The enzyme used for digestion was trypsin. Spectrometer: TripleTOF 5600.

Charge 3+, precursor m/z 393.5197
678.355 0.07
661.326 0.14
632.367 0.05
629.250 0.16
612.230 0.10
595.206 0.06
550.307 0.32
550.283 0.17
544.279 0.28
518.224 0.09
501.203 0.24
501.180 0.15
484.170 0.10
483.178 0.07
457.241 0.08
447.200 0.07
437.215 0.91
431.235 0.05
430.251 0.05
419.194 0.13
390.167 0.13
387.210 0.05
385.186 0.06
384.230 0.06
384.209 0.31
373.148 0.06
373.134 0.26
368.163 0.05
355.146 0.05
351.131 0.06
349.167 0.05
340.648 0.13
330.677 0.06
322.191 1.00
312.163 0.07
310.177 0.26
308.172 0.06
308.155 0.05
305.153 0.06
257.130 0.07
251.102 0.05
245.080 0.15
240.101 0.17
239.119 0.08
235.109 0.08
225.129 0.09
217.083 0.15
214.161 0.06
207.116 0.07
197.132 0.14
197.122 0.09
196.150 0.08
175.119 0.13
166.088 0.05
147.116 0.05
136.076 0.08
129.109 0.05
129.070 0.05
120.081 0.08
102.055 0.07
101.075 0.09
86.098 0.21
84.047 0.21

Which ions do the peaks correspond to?
86.098 -> imm L/I, 102.055 -> imm E, 120.081 -> imm F, 175.119 -> y1, 217.083 -> a2, 245.080 -> b2, 312.163 -> y7^3+, 322.191 -> y2, 330.677 -> y5-H2O^2+, 373.134 -> b3, 385.186 -> int QQQ, 437.215 -> y3, 483.178 -> b4-H2O, 484.170 -> b4-NH3, 501.203 -> b4, 550.307 -> y4, 612.230 -> b5-NH3, 629.250 -> b5, 661.326 -> y5-NH3, 678.355 -> y5

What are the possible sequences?
1. DEQQQLDFR (confident)